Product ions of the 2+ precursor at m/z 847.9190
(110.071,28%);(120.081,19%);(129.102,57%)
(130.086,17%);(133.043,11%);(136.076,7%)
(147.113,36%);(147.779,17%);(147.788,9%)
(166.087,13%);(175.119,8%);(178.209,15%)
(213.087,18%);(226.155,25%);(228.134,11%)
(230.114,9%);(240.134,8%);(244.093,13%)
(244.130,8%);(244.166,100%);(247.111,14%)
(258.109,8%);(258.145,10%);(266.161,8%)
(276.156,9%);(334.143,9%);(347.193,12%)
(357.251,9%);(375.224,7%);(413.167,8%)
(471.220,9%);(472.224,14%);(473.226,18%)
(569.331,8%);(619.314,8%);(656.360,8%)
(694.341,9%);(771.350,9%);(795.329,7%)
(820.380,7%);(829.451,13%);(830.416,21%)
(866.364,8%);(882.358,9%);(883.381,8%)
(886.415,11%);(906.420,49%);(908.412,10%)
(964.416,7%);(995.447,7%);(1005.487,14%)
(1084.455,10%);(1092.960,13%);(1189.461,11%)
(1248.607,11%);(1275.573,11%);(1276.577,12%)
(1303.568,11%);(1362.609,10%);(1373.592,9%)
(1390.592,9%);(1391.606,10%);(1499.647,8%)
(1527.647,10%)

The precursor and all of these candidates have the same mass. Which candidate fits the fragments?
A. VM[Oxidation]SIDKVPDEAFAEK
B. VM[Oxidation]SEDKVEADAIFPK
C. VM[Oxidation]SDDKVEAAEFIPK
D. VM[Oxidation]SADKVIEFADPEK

Option A. The number of matched b and y ions is 9 for A, 5 for B, 5 for C and 4 for D.

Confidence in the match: 0.99
Labelled peaks: 147.113 is y1, 276.156 is y2, 347.193 is y3, 694.341 is y6, 906.420 is y8, 1005.487 is y9, 1248.607 is y11, 247.111 is b2, 334.143 is b3, 129.102 is y1-H2O, 130.086 is y1-NH3, 258.145 is y2-H2O, 413.167 is internal PDEA, 120.081 is imm(F)